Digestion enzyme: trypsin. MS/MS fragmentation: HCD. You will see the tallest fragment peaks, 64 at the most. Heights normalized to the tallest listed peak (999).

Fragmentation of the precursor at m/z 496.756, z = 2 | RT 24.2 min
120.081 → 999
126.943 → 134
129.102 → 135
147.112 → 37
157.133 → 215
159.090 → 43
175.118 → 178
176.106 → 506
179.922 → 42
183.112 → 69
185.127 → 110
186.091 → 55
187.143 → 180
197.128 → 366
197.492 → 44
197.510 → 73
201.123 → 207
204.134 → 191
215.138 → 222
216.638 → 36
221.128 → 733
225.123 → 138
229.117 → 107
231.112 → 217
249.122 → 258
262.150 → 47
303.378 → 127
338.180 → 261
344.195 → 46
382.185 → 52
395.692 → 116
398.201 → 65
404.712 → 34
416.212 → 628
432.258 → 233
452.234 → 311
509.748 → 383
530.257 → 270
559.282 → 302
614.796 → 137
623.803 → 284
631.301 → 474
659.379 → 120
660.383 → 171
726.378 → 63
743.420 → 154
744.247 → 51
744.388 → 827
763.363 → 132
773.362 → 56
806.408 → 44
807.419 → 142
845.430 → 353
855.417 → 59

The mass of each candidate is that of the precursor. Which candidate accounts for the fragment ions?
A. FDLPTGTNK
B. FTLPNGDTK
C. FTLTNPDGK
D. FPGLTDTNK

(C)
Matched ions (b and y): 3 for A, 5 for B, 8 for C and 3 for D.

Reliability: 0.99
Fragment annotation: 120.081 Imm-F, 744.388 y7, 221.128 a2, 416.212 y4, 631.301 y6, 197.128 TL-H2O internal, 845.430 y8, 559.282 b5-H2O, 530.257 y5, 249.122 b2, 215.138 TL internal, 231.112 b2-H2O, 204.134 y2, 187.143 TL-CO internal, 129.102 y1-H2O, 398.201 y4-H2O, 726.378 y7-H2O, 344.195 b3-H2O, 147.112 y1